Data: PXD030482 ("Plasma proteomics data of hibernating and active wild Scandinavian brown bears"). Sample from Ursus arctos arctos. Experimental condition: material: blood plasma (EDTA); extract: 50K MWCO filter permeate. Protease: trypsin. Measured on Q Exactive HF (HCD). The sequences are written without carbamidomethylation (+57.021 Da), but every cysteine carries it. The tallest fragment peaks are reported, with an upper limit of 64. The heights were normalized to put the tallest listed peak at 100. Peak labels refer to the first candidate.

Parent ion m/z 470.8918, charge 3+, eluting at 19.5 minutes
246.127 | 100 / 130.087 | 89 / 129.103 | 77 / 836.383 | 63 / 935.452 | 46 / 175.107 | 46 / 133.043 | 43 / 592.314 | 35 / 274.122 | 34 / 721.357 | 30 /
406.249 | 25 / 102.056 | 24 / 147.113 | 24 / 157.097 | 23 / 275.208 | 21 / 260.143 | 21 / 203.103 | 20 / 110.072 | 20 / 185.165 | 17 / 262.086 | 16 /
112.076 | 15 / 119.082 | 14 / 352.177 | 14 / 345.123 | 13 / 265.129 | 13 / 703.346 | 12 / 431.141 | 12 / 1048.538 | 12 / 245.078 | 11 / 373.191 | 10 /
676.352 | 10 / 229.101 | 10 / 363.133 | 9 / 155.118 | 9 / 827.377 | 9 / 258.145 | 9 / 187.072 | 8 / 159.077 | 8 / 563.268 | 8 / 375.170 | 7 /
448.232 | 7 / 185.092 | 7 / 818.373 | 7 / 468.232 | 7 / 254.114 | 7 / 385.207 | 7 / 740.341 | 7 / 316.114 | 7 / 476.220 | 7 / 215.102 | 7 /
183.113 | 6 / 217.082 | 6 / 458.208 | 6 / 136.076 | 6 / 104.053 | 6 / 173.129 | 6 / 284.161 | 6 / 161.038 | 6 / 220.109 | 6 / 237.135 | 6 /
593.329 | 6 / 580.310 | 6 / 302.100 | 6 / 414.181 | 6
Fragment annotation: 147.11 (y1), 275.21 (y2), 406.25 (y3), 592.31 (y5), 721.36 (y6), 836.38 (y7), 935.45 (y8), 468.23 (y8^2+), 1048.54 (y9), 203.10 (b2), 363.13 (b3), 476.22 (b4), 129.10 (y1-H2O), 130.09 (y1-NH3), 703.35 (y6-H2O), 352.18 (y6-H2O^2+), 818.37 (y7-H2O), 185.09 (b2-H2O), 345.12 (b3-H2O), 458.21 (b4-H2O), 175.11 (a2), 159.08 (EG-CO internal), 187.07 (EG internal), 215.10 (VD internal), 217.08 (DE-CO internal), 245.08 (DE internal), 246.13 (CL-CO internal), 260.14 (MK internal), 262.09 (TC internal), 274.12 (CL internal), 302.10 (DEG internal), 316.11 (EGE internal), 373.19 (CLV internal), 375.17 (TCL internal), 431.14 (DEGE internal), 102.06 (imm(E)), 104.05 (imm(M)), 133.04 (imm(C(cam)))
Best candidate: TTCLVDEGEMKK - 0.99
Modifications: only the fixed ones
Molecular formula: C57H99N15O22S2
Monoisotopic mass: 1409.6531 Da
Bonds covered: 9 of 11
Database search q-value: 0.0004
Residues the ladder does not order: G8-E9